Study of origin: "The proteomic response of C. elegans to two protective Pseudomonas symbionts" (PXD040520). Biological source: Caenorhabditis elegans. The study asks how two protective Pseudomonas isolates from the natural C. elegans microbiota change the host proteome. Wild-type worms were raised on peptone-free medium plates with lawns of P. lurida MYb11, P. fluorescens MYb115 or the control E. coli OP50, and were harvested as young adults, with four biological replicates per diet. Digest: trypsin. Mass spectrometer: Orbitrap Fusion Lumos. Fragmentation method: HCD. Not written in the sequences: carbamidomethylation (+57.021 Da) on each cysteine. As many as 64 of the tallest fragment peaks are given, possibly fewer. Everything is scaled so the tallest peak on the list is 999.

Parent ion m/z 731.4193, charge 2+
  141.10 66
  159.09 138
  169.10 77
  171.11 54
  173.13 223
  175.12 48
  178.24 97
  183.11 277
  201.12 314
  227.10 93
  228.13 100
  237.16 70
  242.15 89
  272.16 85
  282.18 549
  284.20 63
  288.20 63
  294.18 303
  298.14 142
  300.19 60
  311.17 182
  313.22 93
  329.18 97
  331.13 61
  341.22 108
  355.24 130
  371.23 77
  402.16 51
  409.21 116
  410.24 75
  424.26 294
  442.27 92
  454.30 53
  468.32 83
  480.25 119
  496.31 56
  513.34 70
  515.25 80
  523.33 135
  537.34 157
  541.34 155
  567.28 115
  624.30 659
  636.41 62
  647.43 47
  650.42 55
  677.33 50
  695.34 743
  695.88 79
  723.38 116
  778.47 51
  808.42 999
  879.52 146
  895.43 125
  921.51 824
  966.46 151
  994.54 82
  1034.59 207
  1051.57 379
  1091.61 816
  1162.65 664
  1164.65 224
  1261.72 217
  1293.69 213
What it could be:
1. VTVAGLILAGSADFK (prob. 99%)
Molecular formula: C67H112N16O20 | Monoisotopic mass: 1460.8239 Da | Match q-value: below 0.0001 | Protein match: Eukaryotic peptide chain release factor subunit 1 (erfa-1, O16520) | Species: Caenorhabditis elegans | Neutral mass: 1460.824 Da
Fragment annotation:
y2 +FK 294.18
y3 +D 409.21
y4 +A 480.25
y5 +S 567.28
y6 +G 624.30
y7 +A 695.34
y8 +L 808.42
y9 +I 921.51
y10 +L 1034.59
y11 +G 1091.61
y12 +A 1162.65
y13 +V 1261.72
b2 +VT 201.12
b3 +V 300.19
b4 +A 371.23
b6 +GL 541.34
y7-H2O 677.33
b2-H2O 183.11
b3-H2O 282.18
b5-H2O 410.24
b6-H2O 523.33
b7-H2O 636.41
a2 173.13
a6 513.34
int(VA) 171.11
int(VAG) 228.13
int(AGL) 242.15
int(TVA) 272.16
int(GLI) 284.20
int(TVAG) 329.18
int(GSAD) 331.13
int(VAGL) 341.22
int(AGLI) 355.24